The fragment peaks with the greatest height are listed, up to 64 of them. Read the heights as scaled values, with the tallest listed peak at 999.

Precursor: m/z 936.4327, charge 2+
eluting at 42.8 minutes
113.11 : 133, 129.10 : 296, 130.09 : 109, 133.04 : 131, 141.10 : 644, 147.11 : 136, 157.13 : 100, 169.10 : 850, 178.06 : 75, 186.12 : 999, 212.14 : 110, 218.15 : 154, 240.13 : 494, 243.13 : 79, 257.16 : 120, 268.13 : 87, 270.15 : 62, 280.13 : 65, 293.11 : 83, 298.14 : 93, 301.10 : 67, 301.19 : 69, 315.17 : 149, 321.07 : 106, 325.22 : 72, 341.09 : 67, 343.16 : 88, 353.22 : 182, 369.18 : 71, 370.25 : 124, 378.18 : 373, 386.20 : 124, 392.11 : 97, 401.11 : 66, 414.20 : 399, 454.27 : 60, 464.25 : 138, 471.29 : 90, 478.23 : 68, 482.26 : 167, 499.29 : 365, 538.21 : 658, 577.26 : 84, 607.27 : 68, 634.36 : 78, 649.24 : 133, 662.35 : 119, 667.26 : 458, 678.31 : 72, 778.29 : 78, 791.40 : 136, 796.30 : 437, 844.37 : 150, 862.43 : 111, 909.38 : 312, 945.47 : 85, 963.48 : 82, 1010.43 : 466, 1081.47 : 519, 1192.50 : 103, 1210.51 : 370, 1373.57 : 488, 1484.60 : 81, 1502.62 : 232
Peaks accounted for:
y1-H2O: 129.10
y1-NH3: 130.09
imm C(cam): 133.04
y1: 147.11
a2: 157.13
y2: 218.15
internal LE: 243.13
internal AK[Carbamidomethyl]: 257.16
internal EY: 293.11
internal K[Carbamidomethyl]E: 315.17
internal C[Carbamidomethyl]C[Carbamidomethyl]: 321.07
b3-NH3: 353.22
b3: 370.25
y3: 378.18
internal AK[Carbamidomethyl]E: 386.20
internal C[Carbamidomethyl]C[Carbamidomethyl]A: 392.11
a4: 471.29
internal K[Carbamidomethyl]EY: 478.23
b4-NH3: 482.26
b4: 499.29
y4: 538.21
internal K[Carbamidomethyl]EYE: 607.27
a5: 634.36
y5-H2O: 649.24
b5: 662.35
y5: 667.26
y6-H2O: 778.29
b6: 791.40
y6: 796.30
y13++: 844.37
b7: 862.43
y7: 909.38
b8-H2O: 945.47
b8: 963.48
y8: 1010.43
y9: 1081.47
y10-H2O: 1192.50
y10: 1210.51
y11: 1373.57
y12-H2O: 1484.60
y12: 1502.62
Candidate: LAK[Carbamidomethyl]EYEATLEEC[Carbamidomethyl]C[Carbamidomethyl]AK
Conf.: 85%
Other possibilities: none
Mods: carbamidomethylation on K3, carbamidomethylation on C12 and carbamidomethylation on C13
Chemical formula: C78H126N20O29S2
Calculated monoisotopic mass: 1870.8441 Da
Intensity explained: 63%
Measured neutral mass: 1870.851 Da

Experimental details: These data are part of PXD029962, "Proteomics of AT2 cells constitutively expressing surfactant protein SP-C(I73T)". Sampled organism(s): Mus musculus. Sample conditions: strain: C57BL/6J; material: isolated lung alveolar type 2 cells; genotype: Sftpc I73T knock-in with Emc3 deletion in AT2 cells (I73T/CreERT;Emc3 flox/flox). Peptides were produced with trypsin as the protease. Run on Q Exactive HF, fragmented with HCD.